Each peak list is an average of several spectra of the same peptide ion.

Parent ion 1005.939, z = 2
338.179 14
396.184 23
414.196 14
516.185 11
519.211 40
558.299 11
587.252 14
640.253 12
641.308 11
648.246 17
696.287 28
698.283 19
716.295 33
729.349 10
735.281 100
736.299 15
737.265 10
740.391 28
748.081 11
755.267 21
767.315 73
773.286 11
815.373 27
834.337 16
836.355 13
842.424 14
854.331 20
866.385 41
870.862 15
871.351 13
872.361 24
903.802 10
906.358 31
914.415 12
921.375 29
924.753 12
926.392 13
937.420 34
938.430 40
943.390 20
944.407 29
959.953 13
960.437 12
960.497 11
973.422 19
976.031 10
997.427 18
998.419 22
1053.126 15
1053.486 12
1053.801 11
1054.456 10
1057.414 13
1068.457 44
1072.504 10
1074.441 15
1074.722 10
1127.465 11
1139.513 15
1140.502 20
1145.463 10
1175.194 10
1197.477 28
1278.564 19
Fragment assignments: 338.179 [y2], 696.287 [y5], 767.315 [y6], 866.385 [y7], 937.420 [y8], 1068.457 [y9], 1139.513 [y10], 414.196 [b4], 773.286 [b7], 872.361 [b8], 943.390 [b9], 1074.441 [b10], 1145.463 [b11], 396.184 [b4-18], 640.253 [b6-18], 755.267 [b7-18], 854.331 [b8-18], 926.392 [b9-17], 1057.414 [b10-17], 1127.465 [b11-18], 997.427 [parent-17^2+], 938.430 [y8 M+1], 1140.502 [y10 M+1]
Best hit: EQGVDEDVAMAVADNEYR
Confidence in the match: firm
Modified residues: none
Formula: C82H127N23O34S
Calculated mass: 2009.8636 Da
Bonds covered: 9 of 17
Order not fixed by the main ion series: E1-V4, D5-D7, D14-E16, Y17-R18

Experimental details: Species of origin: Zea mays. Precursor fragmentation: CID.